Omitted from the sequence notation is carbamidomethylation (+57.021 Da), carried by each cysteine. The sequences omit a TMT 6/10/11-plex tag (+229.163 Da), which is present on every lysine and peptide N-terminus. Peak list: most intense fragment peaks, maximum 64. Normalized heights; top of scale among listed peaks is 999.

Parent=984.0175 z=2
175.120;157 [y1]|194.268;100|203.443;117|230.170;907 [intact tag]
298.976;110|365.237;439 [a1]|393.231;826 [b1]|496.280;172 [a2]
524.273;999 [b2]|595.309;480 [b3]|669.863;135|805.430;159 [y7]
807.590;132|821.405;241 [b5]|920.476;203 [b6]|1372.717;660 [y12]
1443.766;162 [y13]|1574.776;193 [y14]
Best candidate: YMAPEVLEGAINFQR
Confidence in the match: 0.99
Other contenders: -
Intensity explained: 90%
Cleavages seen: 7 of 14
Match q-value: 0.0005
Order not shown by the fragments: P4-E5, L7-E8, G9-Q14

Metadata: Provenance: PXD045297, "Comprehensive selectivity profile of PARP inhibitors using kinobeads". Sample: Homo sapiens. Digest: trypsin.